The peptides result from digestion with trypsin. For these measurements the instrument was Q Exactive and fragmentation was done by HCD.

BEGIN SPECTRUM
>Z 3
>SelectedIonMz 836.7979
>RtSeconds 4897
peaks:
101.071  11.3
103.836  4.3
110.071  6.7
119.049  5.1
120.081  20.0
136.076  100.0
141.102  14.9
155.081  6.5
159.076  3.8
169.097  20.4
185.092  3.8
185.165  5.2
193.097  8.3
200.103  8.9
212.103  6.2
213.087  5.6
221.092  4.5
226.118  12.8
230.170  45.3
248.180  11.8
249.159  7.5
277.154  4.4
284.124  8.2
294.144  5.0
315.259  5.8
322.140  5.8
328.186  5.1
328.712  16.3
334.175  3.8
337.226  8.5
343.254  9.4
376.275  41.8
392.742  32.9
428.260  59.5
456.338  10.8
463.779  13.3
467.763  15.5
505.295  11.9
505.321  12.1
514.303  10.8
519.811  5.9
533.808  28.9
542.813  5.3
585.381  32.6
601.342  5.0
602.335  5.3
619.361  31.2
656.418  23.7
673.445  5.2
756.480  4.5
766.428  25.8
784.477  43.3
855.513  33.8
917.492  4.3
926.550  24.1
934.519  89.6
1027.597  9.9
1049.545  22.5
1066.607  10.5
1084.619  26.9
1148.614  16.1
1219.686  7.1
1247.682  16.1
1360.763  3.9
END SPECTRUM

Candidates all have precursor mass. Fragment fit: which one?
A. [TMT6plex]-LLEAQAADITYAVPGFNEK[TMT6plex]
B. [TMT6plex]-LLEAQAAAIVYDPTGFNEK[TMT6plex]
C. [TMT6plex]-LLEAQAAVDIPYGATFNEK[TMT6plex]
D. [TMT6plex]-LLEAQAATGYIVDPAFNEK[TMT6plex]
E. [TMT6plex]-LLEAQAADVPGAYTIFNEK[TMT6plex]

Selected: D, [TMT6plex]-LLEAQAATGYIVDPAFNEK[TMT6plex]. Number of matched b and y ions: 11 for A, 11 for B, 11 for C, 19 for D and 11 for E.

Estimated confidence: confident
Annotation: imm. Q (101.071); imm. F (120.081); imm. Y (136.076); internal-PA-CO (141.102); internal-TG (159.076); internal-PA (169.097); internal-DP-CO (185.092); internal-GY-CO (193.097); internal-AQ (200.103); internal-DP (213.087); internal-GY (221.092); whole tag (230.170); internal-YI-CO (249.159); internal-YI (277.154); internal-DPA (284.124); a1 (315.259); internal-TGY (322.140); internal-IVD (328.186); internal-GYI (334.175); b1 (343.254); y1 (376.275); b2 (456.338); y6(2+) (467.763); y2 (505.321); b3 (585.381); y3-NH3 (602.335); y3 (619.361); b4 (656.418); a5 (756.480); y4 (766.428); b5 (784.477); b6 (855.513); y6-NH3 (917.492); b7 (926.550); y6 (934.519); b8 (1027.597); y7 (1049.545); b9-H2O (1066.607); b9 (1084.619); y8 (1148.614); a10 (1219.686); b10 (1247.682); b11 (1360.763)